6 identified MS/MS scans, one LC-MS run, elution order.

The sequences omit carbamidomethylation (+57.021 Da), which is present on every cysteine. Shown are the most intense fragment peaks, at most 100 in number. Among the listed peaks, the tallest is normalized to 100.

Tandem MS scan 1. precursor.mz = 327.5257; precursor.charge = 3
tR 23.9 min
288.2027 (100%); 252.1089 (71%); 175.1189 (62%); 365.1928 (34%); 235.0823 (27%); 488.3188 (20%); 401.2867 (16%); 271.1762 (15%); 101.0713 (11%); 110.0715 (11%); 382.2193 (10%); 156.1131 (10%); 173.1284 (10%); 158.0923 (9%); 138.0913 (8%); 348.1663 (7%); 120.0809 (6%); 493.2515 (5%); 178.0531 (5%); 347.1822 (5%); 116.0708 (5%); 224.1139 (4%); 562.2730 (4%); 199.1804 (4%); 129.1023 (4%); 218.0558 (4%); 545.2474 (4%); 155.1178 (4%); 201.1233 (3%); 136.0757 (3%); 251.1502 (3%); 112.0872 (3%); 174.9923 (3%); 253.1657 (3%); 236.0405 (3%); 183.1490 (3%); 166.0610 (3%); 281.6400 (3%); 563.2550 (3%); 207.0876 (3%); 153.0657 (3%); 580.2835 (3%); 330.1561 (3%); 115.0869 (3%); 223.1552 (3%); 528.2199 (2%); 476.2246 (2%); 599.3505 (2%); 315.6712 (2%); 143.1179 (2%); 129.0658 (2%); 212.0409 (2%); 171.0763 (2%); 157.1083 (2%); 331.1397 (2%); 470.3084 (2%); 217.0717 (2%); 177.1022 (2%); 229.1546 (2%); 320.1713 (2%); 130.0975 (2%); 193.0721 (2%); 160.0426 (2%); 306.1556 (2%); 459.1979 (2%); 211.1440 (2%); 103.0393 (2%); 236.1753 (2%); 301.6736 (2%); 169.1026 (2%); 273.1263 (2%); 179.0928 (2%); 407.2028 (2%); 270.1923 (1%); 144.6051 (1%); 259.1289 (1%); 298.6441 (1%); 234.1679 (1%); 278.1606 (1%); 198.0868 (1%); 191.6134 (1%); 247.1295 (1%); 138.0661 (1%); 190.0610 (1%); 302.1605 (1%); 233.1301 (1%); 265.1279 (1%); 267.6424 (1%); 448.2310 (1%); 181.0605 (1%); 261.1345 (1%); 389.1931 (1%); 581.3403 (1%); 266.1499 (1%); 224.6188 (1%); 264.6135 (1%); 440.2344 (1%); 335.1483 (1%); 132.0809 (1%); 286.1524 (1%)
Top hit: NHIQSIIR (confidence 99%)
Peak labels: 101.0713 imm(Q), 110.0715 imm(H), 112.0872 imm(R-NH3), 144.6051 y2²⁺, 157.1083 y1-H2O, 158.0923 y1-NH3, 173.1284 internal-SI-CO, 175.1189 y1, 201.1233 internal-SI, 223.1552 internal-HI-CO, 224.1139 a2, 235.0823 b2-NH3, 247.1295 b4²⁺, 251.1502 internal-HI, 252.1089 b2, 270.1923 y2-H2O, 271.1762 y2-NH3, 281.6400 b5-H2O²⁺, 288.2027 y2, 348.1663 b3-NH3, 365.1928 b3, 401.2867 y3, 470.3084 y4-H2O, 476.2246 b4-NH3, 488.3188 y4, 493.2515 b4, 562.2730 b5-H2O, 563.2550 b5-NH3, 580.2835 b5, 599.3505 y5-NH3

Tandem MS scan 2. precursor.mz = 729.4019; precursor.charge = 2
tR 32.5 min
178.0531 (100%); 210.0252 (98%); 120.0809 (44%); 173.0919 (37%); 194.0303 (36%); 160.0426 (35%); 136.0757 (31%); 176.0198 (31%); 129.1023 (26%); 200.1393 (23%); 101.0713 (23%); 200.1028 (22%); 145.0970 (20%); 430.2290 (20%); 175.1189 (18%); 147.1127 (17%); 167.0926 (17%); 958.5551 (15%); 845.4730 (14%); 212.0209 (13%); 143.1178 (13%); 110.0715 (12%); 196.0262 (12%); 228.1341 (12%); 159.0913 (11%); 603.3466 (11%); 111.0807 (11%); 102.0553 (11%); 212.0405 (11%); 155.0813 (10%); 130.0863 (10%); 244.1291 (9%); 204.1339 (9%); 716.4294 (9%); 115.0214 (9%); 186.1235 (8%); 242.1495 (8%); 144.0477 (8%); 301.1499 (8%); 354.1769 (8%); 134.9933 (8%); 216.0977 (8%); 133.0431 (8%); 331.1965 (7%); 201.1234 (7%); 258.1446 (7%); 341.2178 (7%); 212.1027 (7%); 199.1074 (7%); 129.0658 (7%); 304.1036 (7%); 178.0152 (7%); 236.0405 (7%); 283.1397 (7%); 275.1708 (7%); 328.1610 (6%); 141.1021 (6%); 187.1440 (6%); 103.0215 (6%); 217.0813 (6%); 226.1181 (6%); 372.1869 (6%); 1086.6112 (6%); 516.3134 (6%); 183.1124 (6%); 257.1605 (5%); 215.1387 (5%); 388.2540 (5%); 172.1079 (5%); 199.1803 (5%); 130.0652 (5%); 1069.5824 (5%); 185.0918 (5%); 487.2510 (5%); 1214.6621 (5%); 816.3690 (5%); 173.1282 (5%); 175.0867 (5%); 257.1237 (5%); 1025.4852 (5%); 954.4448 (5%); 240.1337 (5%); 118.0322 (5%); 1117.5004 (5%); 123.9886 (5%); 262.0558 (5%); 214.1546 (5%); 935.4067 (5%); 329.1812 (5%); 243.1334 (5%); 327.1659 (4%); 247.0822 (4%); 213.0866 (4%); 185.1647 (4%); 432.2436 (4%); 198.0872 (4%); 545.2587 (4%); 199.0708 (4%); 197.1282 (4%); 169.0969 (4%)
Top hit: TAAGAQLELSQLQK (confidence 99%)
Peak labels: 101.0713 imm(Q), 102.0553 imm(E), 129.1023 y1-H2O, 130.0863 y1-NH3, 145.0970 a2, 147.1127 y1, 155.0813 b2-H2O, 173.0919 b2, 226.1181 b3-H2O, 244.1291 b3, 257.1605 y2-H2O, 258.1446 y2-NH3, 275.1708 y2, 283.1397 b4-H2O, 301.1499 b4, 354.1769 b5-H2O, 372.1869 b5, 388.2540 y3, 516.3134 y4, 603.3466 y5, 716.4294 y6, 845.4730 y7, 958.5551 y8, 1069.5824 y9-NH3, 1086.6112 y9, 1214.6621 y11
Probable co-eluting peptide: NLIYETEYTPSK (2+), giving 228.1341 b2, 331.1965 y3, 341.2178 b3, 432.2436 y4, 954.4448 y8, 1117.5004 y9

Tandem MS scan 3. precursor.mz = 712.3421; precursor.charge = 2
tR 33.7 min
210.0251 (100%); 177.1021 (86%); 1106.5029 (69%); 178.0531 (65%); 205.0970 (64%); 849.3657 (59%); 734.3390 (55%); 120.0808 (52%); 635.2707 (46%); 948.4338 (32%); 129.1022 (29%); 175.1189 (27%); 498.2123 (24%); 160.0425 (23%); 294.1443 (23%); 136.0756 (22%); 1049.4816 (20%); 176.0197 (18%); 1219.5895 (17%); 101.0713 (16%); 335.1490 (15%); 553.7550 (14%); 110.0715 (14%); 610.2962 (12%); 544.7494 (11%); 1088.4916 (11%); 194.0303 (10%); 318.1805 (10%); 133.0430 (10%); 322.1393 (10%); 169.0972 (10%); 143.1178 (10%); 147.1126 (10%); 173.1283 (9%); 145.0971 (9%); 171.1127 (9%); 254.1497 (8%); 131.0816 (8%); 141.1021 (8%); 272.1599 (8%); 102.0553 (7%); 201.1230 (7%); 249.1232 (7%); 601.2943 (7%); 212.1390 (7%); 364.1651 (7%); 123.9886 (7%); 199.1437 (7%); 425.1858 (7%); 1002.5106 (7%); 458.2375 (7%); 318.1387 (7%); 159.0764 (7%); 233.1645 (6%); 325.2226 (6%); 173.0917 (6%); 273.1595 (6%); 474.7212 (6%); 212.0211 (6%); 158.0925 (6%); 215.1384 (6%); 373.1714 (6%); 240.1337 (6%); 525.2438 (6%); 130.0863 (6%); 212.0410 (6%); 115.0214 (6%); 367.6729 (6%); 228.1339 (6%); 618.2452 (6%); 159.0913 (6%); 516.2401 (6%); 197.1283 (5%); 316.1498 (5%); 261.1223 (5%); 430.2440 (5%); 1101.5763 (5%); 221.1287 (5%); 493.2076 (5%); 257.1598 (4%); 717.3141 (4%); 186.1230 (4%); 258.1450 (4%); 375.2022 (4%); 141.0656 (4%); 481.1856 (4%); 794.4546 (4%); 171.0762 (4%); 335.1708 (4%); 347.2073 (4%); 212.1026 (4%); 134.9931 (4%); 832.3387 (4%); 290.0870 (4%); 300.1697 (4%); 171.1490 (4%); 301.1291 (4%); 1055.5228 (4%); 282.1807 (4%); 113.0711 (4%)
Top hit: GFLGTVDVHYCR (confidence 99%)
Peak labels: 110.0715 imm(H), 120.0808 imm(F), 131.0816 internal-GT-CO, 133.0430 imm(C(cam)), 136.0756 imm(Y), 141.0656 internal-GT-H2O, 143.1178 internal-LG-CO, 158.0925 y1-NH3, 159.0764 internal-GT, 171.1127 internal-LG, 173.1283 internal-TV-CO, 175.1189 y1, 177.1021 a2, 201.1230 internal-TV, 205.0970 b2, 240.1337 internal-GTV-H2O, 254.1497 internal-LGT-H2O, 258.1450 internal-GTV, 272.1599 internal-LGT, 300.1697 b3-H2O, 301.1291 internal-HY, 316.1498 internal-TVD, 318.1805 b3, 335.1490 y2, 347.2073 a4, 373.1714 internal-GTVD, 375.2022 b4, 425.1858 y6²⁺, 458.2375 b5-H2O, 474.7212 y7²⁺, 481.1856 y3-NH3, 498.2123 y3, 516.2401 y8-H2O²⁺, 525.2438 y8²⁺, 544.7494 y9-H2O²⁺, 553.7550 y9²⁺, 601.2943 y10-H2O²⁺, 610.2962 y10²⁺, 618.2452 y4-NH3, 635.2707 y4, 717.3141 y5-NH3, 734.3390 y5, 832.3387 y6-NH3, 849.3657 y6, 948.4338 y7, 1049.4816 y8, 1088.4916 y9-H2O, 1106.5029 y9, 1219.5895 y10

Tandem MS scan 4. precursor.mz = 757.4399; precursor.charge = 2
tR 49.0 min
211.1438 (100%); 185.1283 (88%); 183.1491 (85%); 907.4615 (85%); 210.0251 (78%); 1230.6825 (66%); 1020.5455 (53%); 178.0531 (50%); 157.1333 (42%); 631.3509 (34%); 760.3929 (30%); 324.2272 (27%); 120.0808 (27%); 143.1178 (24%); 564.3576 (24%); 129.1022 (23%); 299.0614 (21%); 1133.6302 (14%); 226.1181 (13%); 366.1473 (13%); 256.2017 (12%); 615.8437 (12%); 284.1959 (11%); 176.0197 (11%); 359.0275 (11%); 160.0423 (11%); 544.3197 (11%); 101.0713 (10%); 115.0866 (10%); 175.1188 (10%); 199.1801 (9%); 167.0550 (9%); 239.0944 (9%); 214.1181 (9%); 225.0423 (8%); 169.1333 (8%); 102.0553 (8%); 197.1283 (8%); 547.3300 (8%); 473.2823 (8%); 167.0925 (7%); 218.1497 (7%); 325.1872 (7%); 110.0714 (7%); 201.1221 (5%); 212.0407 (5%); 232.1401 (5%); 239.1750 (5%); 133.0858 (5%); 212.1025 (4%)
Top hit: ALVPLIFESALQGR (confidence 99%)
Peak labels: 101.0713 imm(Q), 102.0553 imm(E), 120.0808 imm(F), 157.1333 a2, 169.1333 internal-VP-CO, 175.1188 y1, 183.1491 internal-PL-CO, 185.1283 b2, 197.1283 internal-VP, 211.1438 internal-PL, 232.1401 y2, 256.2017 a3, 284.1959 b3, 324.2272 internal-PLI, 473.2823 y4, 544.3197 y5, 615.8437 y11²⁺, 631.3509 y6, 760.3929 y7, 907.4615 y8, 1020.5455 y9, 1133.6302 y10, 1230.6825 y11

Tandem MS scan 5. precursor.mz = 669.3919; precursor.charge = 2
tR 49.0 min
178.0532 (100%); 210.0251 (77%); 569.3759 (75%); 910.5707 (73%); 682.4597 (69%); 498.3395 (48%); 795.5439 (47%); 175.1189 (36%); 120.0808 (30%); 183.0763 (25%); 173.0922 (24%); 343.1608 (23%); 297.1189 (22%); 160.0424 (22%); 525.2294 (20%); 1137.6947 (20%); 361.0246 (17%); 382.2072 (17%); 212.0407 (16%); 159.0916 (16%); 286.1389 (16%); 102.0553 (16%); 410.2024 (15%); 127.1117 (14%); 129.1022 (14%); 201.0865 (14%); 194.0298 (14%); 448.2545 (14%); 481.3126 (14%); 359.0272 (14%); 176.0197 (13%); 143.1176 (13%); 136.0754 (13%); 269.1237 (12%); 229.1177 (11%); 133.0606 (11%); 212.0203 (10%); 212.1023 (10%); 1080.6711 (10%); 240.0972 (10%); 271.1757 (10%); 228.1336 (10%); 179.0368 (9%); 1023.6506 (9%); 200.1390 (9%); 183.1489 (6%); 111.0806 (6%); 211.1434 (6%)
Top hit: EAGGLDLLAPLLR (confidence 99%)
Peak labels: 102.0553 a1, 173.0922 a2, 175.1189 y1, 183.0763 b2-H2O, 183.1489 internal-PL-CO, 201.0865 b2, 211.1434 internal-PL, 228.1336 internal-GGL, 229.1177 internal-LD, 240.0972 b3-H2O, 271.1757 y2-NH3, 286.1389 internal-GLD, 297.1189 b4-H2O, 343.1608 internal-GGLD, 410.2024 b5-H2O, 481.3126 y4-NH3, 498.3395 y4, 525.2294 b6-H2O, 569.3759 y5, 682.4597 y6, 795.5439 y7, 910.5707 y8, 1023.6506 y9, 1080.6711 y10, 1137.6947 y11

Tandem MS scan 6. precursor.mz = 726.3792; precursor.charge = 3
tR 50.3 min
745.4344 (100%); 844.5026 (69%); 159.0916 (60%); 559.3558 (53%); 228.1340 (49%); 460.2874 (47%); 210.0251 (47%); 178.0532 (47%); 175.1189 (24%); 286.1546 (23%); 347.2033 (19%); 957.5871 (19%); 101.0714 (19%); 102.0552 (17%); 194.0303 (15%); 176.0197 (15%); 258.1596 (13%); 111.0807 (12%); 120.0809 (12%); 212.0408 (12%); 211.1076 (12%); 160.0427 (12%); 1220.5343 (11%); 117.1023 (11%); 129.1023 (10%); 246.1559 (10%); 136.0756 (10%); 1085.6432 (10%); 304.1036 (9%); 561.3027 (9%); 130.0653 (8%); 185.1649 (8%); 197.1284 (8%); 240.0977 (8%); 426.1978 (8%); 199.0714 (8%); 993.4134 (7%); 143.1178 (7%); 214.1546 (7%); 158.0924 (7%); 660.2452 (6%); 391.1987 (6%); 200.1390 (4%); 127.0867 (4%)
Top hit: VQYGLGEDTEQIVWVLTAR (confidence 99%)
Peak labels: 101.0714 imm(Q), 102.0552 imm(E), 136.0756 imm(Y), 158.0924 y1-NH3, 159.0916 imm(W), 175.1189 y1, 200.1390 a2, 211.1076 b2-NH3, 228.1340 b2, 246.1559 y2, 258.1596 internal-VW-CO, 286.1546 internal-VW, 347.2033 y3, 391.1987 b3, 460.2874 y4, 559.3558 y5, 561.3027 b5, 745.4344 y6, 844.5026 y7, 957.5871 y8, 1085.6432 y9, 1220.5343 b11

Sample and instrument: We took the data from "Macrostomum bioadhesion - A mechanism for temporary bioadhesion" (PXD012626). Biological source: Macrostomum lignano. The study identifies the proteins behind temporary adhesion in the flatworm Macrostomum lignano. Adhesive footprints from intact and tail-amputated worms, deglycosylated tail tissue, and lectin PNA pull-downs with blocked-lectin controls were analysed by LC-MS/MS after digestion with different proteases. The sample: strain: DV1; material: adhesive footprints. Protein digestion was performed with trypsin. The peptide ions were fragmented by HCD; the mass spectrometer was Q Exactive.